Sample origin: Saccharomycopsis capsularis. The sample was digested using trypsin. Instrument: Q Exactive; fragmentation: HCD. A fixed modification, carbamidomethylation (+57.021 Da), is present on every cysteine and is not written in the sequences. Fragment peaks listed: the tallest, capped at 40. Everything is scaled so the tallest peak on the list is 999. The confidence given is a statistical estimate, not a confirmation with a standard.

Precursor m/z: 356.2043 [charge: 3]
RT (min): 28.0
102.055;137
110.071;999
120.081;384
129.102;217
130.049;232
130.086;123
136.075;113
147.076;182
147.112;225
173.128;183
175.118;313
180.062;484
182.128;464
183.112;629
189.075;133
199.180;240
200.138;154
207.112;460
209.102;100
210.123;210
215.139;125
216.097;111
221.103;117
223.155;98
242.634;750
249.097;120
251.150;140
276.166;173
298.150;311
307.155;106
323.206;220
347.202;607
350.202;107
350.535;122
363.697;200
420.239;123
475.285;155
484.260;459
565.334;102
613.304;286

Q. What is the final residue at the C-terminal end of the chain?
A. That is arginine (R).

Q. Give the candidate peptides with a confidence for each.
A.
1) QVLLEHATR | 0.99

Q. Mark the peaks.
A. 102.055 immonium E, 110.071 immonium H, 175.118 y1+, 200.138 a2+, 209.102 int. HA, 210.123 b2-H2O+, 242.634 y4++, 276.166 y2+, 298.150 y5-H2O++, 307.155 y5++, 323.206 b3-H2O+, 347.202 y3+, 350.202 precursor-H2O+++, 350.535 precursor-H2O+++ isotope, 363.697 y6++, 420.239 y7++, 484.260 y4+, 565.334 b5-H2O+, 613.304 y5+

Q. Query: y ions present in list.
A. y1, y2, y3, y4, y5, y6 and y7.